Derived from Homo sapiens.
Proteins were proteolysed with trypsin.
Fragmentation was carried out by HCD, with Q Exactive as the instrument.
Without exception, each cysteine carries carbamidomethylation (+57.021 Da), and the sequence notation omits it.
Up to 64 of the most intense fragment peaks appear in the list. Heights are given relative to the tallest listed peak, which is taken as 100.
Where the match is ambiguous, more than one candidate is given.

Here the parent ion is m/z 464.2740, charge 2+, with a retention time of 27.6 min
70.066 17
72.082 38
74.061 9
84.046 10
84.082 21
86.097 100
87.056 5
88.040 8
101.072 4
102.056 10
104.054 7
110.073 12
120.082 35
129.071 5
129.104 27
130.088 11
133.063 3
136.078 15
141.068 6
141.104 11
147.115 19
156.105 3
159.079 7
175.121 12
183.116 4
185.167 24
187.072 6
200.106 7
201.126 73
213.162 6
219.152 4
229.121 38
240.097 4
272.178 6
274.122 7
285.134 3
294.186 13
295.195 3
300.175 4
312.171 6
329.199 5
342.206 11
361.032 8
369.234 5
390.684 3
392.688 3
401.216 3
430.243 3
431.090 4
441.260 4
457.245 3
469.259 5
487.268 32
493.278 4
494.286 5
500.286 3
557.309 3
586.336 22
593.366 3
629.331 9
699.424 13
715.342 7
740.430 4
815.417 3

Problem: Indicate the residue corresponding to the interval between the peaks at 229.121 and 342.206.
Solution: The gap equals 113.085 and corresponds to leucine or isoleucine (L/I), which has a residue mass of 113.084.

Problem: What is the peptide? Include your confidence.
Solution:
  DILVGTPGR, near certain

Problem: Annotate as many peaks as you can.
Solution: 175.12 y1, 329.20 y3, 430.24 y4, 487.27 y5, 586.34 y6, 699.42 y7, 229.12 b2, 342.21 b3, 312.17 y3-NH3, 469.26 y5-H2O, 88.04 a1, 201.13 a2, 141.07 GT-H2O internal, 159.08 GT internal, 185.17 LV-CO internal, 213.16 LV internal, 70.07 Imm-P, 72.08 Imm-V, 74.06 Imm-T, 86.10 Imm-L/I

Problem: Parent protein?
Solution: ATP-dependent RNA helicase DDX50 (DDX50, Q9BQ39), residues 261 to 269; number of other genes with the same peptide: 1.

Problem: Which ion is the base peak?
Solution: The ion at m/z 86.097 is Imm-L/I, corresponding to the immonium ion of leucine or isoleucine.

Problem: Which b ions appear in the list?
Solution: b2 and b3.